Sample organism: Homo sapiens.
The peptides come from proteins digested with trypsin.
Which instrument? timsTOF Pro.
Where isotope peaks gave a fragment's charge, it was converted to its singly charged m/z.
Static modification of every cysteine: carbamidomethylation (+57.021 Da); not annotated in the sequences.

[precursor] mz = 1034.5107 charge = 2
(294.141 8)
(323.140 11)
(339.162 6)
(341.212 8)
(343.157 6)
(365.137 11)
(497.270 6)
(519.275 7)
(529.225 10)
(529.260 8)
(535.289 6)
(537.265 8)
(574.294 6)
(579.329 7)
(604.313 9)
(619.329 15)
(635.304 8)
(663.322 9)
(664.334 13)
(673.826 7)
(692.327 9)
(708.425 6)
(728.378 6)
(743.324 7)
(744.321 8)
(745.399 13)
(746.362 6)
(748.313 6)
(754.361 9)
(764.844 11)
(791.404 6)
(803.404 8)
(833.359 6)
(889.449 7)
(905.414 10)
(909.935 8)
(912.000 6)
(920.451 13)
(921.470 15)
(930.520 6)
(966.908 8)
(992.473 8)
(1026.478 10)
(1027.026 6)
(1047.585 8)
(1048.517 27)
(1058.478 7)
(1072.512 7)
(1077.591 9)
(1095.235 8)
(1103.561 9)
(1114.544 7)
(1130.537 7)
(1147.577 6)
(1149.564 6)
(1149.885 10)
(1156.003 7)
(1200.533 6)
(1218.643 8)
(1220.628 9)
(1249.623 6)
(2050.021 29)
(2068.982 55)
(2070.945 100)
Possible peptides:
1. QTVEAYSAAVQSQLQWMK: 90%
Mods: none
Formula: C91H142N24O29S
Intensity explained: 13%
Bonds covered: 6 of 17
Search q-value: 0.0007
Protein's organism: Homo sapiens
Observed mass: 2067.007 Da
Order taken from the database: Q1-A5, S7-A8, S12-K18
Peak annotations: y8 at 1048.517, y7 at 920.451, b6 at 692.327, b5 at 529.260, y10 at 1218.643, b11-H2O at 1130.537, b8-NH3 at 833.359, y9 at 1147.577, y9^2+ at 574.294